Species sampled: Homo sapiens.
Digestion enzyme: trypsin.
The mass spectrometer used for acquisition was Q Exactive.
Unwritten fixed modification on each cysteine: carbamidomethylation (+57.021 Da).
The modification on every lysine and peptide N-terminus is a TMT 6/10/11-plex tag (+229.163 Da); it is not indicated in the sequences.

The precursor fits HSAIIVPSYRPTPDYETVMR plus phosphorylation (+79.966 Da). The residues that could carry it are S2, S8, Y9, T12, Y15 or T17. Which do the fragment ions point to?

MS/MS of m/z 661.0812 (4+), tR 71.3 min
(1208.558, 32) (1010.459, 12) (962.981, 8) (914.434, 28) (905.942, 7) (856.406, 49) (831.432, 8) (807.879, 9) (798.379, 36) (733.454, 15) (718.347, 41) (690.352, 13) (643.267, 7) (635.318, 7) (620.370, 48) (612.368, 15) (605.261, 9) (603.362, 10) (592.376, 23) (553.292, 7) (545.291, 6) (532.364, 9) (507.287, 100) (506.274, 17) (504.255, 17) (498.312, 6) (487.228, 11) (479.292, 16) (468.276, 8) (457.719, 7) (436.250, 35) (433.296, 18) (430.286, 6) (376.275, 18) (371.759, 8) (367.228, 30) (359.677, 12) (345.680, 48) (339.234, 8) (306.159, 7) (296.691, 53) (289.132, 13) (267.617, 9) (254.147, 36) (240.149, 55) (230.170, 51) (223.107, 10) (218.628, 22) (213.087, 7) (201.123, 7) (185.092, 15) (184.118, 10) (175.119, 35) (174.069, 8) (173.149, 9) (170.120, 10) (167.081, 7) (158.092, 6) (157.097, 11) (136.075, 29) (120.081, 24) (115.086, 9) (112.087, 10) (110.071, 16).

The signal assigned to b4^2 at 359.677, b4 at 718.347 and y14^2 at 856.406 is compatible with S2 and not with S8. The observation of b4^2 at 359.677, b4 at 718.347 and y14^2 at 856.406 is consistent with S2 and inconsistent with Y9. b4 at 718.347, y14^2 at 856.406 and y10 at 1208.558 can be explained by S2 but not by T12. The site is S2, and the peptide is written HS[+79.9663]AIIVPSYRPTPDYETVMR.

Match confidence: near certain
Peaks accounted for: 175.119 = y1 +R | 306.159 = y2 +M | 506.274 = y4 +TV | 635.318 = y5 +E | 798.379 = y6 +Y | 1010.459 = y8 +PD | 1208.558 = y10 +PT | 807.879 = y13^2 +SYR | 856.406 = y14^2 +P | 905.942 = y15^2 +V | 367.228 = b1 +H | 184.118 = b1^2 | 267.617 = b2^2 +S[+79.9663] | 605.261 = b3 +A | 718.347 = b4 +I | 359.677 = b4^2 | 831.432 = b5 +I | 158.092 = y1-NH3 | 289.132 = y2-NH3 | 436.250 = b2-H3PO4 | 218.628 = b2-H3PO4^2 | 507.287 = b3-H3PO4 | 254.147 = b3-H3PO4^2 | 620.370 = b4-H3PO4 | 733.454 = b5-H3PO4 | 339.234 = a1 | 690.352 = a4 | 157.097 = internal-PS-CO | 167.081 = internal-PS-H2O | 185.092 = internal-PS | 201.123 = internal-TV | 213.087 = internal-PD | 504.255 = internal-PSYR | 110.071 = imm. H | 112.087 = imm. R-NH3 | 136.075 = imm. Y | 230.170 = intact tag